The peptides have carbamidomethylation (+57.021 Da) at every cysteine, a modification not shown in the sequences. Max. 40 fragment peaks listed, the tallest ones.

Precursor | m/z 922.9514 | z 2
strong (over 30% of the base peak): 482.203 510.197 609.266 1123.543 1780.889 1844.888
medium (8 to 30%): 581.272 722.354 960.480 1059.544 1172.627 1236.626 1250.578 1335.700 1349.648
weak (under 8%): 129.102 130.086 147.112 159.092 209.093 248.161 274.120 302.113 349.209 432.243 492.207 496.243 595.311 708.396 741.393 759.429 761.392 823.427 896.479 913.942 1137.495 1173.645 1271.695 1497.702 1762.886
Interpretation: [Gln->pyro-Glu]-QPDWVIYHDLVM[Oxidation]TTK
Confidence: almost certain, 99%
Formula: C85H125N19O25S
Precursor error: +3.7 ppm
Matched intensity: 87%
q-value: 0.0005
Neutral mass: 1843.888 Da
Stretches of unproven order: Q1-P2
What each peak is:
129.102	y1-H2O
130.086	y1-NH3
147.112	y1
159.092	Imm-W
209.093	b2
248.161	y2
274.120	int. DW-CO
302.113	int. DW
349.209	y3
432.243	y4-CH4SO
482.203	a4
496.243	y4
510.197	b4
581.272	a5
595.311	y5
609.266	b5
708.396	y6
722.354	b6
759.429	y7-CH4SO
761.392	y12^2+
823.427	y7
896.479	y8-CH4SO
913.942	prec-H2O^2+
960.480	y8
1059.544	y9-CH4SO
1123.543	y9
1137.495	b9
1172.627	y10-CH4SO
1236.626	y10
1250.578	b10
1271.695	y11-CH4SO
1335.700	y11
1349.648	b11
1844.888	prec

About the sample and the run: Species sampled: Arabidopsis thaliana. Conditions of this sample: strain: Col-0; material: root; treatment: biotin 150 µM, 1 h; extract: streptavidin pull-down of biotinylated proteins. Protein cleavage by trypsin. The instrument used was Q Exactive HF. Fragment m/z values are singly charged equivalents where a charge could be assigned, and as recorded otherwise.